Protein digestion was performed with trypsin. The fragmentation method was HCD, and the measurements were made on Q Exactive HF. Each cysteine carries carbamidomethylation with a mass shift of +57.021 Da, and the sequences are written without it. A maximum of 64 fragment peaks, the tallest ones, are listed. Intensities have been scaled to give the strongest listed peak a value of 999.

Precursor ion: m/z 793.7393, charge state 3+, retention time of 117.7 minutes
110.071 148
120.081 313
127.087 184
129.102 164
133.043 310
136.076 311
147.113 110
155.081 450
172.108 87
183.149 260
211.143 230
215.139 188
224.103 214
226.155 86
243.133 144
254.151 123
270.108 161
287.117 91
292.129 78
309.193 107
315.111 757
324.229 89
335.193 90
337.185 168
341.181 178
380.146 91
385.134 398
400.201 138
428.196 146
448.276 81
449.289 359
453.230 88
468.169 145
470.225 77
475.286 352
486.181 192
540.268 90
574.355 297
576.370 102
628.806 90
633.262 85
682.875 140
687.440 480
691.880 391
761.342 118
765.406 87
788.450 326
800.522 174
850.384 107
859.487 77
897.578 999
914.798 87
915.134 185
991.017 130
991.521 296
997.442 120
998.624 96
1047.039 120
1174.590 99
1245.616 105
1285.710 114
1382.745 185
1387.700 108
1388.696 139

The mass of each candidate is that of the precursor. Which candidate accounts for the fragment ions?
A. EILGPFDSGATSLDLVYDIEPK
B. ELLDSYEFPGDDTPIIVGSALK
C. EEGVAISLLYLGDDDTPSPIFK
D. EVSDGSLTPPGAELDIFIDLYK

Answer: B
Matched b and y ions: 2 for A, 15 for B, 1 for C and 1 for D.

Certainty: high
Identified fragments:
120.081 immonium F
127.087 PG-CO internal
129.102 y1-H2O
136.076 immonium Y
147.113 y1
155.081 PG internal
183.149 PI-CO internal
211.143 PI internal
215.139 a2
243.133 b2
270.108 PGD internal
324.229 PII internal
380.146 SYE internal
385.134 PGDD internal
449.289 y9^2
453.230 b4-H2O
475.286 y5
486.181 PGDDT internal
540.268 b5-H2O
574.355 y6
682.875 y14-H2O^2
687.440 y7
691.880 y14^2
765.406 y15^2
800.522 y8
850.384 b7
897.578 y9
997.442 b8
998.624 y10
1285.710 y13
1382.745 y14